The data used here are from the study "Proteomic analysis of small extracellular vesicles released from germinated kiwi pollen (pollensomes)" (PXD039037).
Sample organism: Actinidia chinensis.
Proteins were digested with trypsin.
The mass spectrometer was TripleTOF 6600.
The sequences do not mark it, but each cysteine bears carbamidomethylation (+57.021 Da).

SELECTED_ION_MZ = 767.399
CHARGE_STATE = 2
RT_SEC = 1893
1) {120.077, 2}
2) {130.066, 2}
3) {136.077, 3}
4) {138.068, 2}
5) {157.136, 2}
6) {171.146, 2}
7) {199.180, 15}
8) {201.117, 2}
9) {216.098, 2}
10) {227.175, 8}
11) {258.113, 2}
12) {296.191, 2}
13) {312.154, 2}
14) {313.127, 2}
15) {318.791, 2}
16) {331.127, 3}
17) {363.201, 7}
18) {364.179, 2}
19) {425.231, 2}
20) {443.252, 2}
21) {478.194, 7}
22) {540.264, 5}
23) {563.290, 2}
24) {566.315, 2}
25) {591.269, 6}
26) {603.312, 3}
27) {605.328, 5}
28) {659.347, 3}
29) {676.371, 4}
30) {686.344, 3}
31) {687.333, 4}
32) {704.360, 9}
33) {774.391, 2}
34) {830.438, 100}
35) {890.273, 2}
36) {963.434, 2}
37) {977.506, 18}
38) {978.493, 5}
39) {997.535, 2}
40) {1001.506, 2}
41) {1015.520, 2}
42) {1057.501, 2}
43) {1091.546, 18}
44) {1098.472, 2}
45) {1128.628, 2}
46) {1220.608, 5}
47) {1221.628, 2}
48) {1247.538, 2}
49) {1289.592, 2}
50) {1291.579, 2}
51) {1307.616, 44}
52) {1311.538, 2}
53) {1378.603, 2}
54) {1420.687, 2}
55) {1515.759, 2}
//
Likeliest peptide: LLSENFPQLETSR, 0.99
Mods: none
Formula: C67H108N18O23
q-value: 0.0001
Species: Actinidia chinensis
Precursor neutral mass: 1532.783 Da
Order not fixed by the main ion series: P7-Q8, L9-E10, T11-R13
Labelled peaks: 830.438 (y_7), 1307.616 (y_11), 977.506 (y_8), 1091.546 (y_9), 199.180 (a_2), 704.360 (b_6), 227.175 (b_2), 478.194 (internal SENF), 363.201 (y_3), 540.264 (b_5-17), 605.328 (y_5), 1220.608 (y_10), 676.371 (a_6), 687.333 (b_6-17), 331.127 (internal SEN), 686.344 (b_6-18), 443.252 (b_4), 1289.592 (y_11-18), 425.231 (b_4-18), 296.191 (b_3-18), 1420.687 (y_12)